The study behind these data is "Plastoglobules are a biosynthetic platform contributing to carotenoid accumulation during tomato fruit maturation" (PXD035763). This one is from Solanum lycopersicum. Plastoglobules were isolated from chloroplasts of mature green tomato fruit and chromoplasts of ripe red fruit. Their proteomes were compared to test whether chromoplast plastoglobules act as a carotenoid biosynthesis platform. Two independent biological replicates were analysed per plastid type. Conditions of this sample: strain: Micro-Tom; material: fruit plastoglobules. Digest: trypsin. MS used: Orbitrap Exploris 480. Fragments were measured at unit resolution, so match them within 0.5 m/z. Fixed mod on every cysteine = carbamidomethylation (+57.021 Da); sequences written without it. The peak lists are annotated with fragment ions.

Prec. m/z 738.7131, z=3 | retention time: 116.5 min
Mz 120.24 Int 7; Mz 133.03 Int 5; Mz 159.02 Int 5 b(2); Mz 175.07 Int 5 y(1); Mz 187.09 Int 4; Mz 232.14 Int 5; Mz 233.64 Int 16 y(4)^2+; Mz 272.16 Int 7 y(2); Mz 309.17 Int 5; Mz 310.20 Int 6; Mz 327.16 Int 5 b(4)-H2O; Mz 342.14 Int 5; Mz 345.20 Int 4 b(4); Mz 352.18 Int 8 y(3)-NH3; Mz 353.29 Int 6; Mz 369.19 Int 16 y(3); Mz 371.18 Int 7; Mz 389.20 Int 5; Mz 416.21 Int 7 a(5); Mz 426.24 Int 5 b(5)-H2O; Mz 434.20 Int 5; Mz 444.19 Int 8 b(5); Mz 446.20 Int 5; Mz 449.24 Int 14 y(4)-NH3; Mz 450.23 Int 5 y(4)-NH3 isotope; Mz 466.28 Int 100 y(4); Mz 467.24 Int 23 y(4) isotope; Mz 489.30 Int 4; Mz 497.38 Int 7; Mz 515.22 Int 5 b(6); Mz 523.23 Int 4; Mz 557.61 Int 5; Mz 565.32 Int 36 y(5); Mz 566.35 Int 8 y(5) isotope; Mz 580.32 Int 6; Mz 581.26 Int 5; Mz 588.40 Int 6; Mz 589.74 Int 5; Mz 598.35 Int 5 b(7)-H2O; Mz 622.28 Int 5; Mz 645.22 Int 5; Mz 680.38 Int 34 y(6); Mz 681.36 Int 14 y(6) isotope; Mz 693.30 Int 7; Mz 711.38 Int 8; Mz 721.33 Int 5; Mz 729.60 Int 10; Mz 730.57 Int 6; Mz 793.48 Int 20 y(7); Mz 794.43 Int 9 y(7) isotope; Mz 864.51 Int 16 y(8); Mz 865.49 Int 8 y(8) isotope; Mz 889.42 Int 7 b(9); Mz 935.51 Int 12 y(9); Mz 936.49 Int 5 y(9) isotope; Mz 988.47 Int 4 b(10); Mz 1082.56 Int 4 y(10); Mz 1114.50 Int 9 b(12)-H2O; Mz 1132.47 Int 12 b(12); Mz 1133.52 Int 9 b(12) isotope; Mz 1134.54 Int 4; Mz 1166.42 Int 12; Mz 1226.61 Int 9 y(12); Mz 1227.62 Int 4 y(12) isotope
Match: TGEGVATICVSGFAALDVPPPR
Confidence in the match: 99%
Molecular formula: C97H156N26O31S
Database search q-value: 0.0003
Measured neutral mass: 2213.117 Da